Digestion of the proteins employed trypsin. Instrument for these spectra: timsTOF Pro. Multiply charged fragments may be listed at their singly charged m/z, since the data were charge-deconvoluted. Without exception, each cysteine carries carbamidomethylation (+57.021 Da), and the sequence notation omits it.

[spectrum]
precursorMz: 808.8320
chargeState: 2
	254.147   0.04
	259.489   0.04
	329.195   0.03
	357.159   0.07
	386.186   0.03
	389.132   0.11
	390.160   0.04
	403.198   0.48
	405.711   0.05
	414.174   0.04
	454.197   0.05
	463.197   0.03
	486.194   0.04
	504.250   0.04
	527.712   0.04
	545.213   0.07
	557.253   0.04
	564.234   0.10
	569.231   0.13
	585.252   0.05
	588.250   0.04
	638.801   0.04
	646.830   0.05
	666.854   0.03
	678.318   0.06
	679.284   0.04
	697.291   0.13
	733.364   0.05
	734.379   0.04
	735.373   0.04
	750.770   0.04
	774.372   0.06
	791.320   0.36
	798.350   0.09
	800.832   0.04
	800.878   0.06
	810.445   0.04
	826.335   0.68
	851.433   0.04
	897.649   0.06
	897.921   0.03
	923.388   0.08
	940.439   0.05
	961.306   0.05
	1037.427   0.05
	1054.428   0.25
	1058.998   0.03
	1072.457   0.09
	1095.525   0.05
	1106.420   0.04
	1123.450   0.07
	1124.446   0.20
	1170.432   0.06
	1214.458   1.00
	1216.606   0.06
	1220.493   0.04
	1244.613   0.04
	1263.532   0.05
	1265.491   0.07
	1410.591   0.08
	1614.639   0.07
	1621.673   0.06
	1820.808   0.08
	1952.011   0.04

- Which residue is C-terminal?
  Methionine, M.

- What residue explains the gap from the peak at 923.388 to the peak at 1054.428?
  Taking the difference yields 131.040, in agreement with methionine (M), residue mass 131.040.

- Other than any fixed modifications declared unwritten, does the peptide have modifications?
  No, nothing to report.

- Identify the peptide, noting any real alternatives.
  #1 HSQTDQEPMCPVGM [99%]

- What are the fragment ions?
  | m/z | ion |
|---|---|
| 1214.458 | b10 |
| 826.335 | b7 |
| 403.198 | y4 |
| 791.320 | y7 |
| 1054.428 | b9 |
| 697.291 | b6 |
| 569.231 | b5 |
| 389.132 | internal PMC |
| 1410.591 | b12 |
| 923.388 | b8 |
| 357.159 | internal CPV |
| 585.252 | internal PMCPV |
| 679.284 | b6-H2O |
| 527.712 | b9++ |